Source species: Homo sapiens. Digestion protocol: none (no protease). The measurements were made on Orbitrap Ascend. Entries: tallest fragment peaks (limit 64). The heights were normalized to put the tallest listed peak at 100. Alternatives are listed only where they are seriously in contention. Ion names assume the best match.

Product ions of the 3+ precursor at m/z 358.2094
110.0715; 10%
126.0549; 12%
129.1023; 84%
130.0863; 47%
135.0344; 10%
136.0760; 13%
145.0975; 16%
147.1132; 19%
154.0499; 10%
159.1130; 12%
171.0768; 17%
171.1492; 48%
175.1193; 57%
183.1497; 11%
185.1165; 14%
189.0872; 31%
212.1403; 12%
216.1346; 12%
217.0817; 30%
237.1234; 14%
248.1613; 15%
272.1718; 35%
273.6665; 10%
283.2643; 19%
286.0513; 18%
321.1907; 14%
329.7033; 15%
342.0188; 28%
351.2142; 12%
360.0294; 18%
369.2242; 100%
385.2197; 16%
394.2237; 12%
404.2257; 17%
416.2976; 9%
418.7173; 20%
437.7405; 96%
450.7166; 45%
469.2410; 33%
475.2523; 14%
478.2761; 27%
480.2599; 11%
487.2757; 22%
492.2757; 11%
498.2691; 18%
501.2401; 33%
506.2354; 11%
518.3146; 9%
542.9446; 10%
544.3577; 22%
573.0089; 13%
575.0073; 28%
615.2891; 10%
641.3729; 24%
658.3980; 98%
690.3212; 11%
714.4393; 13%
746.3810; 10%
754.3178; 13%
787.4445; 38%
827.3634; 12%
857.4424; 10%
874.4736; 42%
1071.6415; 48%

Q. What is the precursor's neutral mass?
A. The expression (m/z − 1.00728) × 3 evaluates to 1071.606 Da.

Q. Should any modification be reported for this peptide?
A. No modification to report.

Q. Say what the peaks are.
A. 129.1023 (y1-18), 130.0863 (y1-17), 147.1132 (y1), 171.1492 (a2), 321.1907 (y5-17(2+)), 329.7033 (y5(2+)), 385.2197 (y6-18(2+)), 394.2237 (y6(2+)), 416.2976 (y3), 437.7405 (y7(2+)), 478.2761 (y8-18(2+)), 487.2757 (y8(2+)), 544.3577 (y4), 641.3729 (y5-17), 658.3980 (y5), 787.4445 (y6), 857.4424 (y7-17), 874.4736 (y7)

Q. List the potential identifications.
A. VVSENQRLK
Estimated probability: 0.99

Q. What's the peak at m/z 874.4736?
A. m/z 874.4736 is assigned as y7, that is, the last 7 residues (SENQRLK), charge 1+.

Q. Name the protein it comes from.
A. Cyclic AMP-dependent transcription factor ATF-6 alpha (ATF6, P18850), residues 362 to 370.

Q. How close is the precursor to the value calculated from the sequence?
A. Error +2.5 ppm vs. calculated m/z 358.2085.

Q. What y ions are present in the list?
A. y1, y3, y4, y5, y6, y7 and y8.